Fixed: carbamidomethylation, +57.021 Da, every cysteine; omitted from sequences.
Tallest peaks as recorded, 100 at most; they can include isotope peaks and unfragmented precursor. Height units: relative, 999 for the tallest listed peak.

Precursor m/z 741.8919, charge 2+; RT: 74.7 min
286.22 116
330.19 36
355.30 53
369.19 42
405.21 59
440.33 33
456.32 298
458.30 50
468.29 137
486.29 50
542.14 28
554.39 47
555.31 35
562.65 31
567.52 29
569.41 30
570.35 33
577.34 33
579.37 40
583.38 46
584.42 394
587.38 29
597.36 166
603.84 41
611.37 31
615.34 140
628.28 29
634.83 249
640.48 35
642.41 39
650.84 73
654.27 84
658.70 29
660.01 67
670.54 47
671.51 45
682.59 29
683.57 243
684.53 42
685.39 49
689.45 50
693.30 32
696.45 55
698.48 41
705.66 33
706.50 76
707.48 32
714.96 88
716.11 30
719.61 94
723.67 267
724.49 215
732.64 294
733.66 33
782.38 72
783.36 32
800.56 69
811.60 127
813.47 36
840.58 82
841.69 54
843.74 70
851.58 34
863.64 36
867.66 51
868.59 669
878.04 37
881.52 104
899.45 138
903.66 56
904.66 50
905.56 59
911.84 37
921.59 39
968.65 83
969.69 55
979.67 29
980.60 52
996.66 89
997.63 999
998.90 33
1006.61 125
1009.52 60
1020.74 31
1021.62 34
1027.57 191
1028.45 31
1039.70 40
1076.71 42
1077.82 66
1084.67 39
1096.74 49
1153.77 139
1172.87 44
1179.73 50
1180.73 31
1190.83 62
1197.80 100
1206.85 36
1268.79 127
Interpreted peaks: 286.22 -> y2 +TR(+10), 456.32 -> y4 +GI, 584.42 -> y5 +Q, 683.57 -> y6 +V, 811.60 -> y7 +Q, 868.59 -> y8 +G, 997.63 -> y9 +E, 1096.74 -> y10 +V, 1153.77 -> y11 +G, 1268.79 -> y12 +D, 634.83 -> y12^2, 330.19 -> b3 +TLD, 486.29 -> b5 +GV, 615.34 -> b6 +E, 800.56 -> b8 +GQ, 899.45 -> b9 +V, 1027.57 -> b10 +Q, 1084.67 -> b11 +G, 1197.80 -> b12 +I, 851.58 -> y8-NH3, 979.67 -> y9-H2O, 980.60 -> y9-NH3, 369.19 -> b4-H2O, 468.29 -> b5-H2O, 597.36 -> b6-H2O, 782.38 -> b8-H2O, 881.52 -> b9-H2O, 1009.52 -> b10-H2O, 1179.73 -> b12-H2O, 458.30 -> a5, 587.38 -> a6, 684.53 -> y6+i, 1028.45 -> b10+i
Possible peptides: {"TLDGVEGQVQGITR(+10)": 0.99}
Mass error: -1.4 ppm
Intensity explained: 57%
Bond coverage: 11 of 13
Source protein: UPF0478 protein SAV1739 (SAV1739, Q99TC5)
Protein positions: 40-53
Taxon: Staphylococcus aureus
Precursor neutral mass: 1481.769 Da
Residues the ladder does not order: T1-L2, T13-R14

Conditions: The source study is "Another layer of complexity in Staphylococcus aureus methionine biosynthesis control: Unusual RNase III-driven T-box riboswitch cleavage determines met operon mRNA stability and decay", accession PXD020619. Biological source: Staphylococcus aureus subsp. aureus str. Newman. Digestion enzyme: trypsin. Peptide fragmentation: CID. Fragment m/z values are accurate only to about 0.5.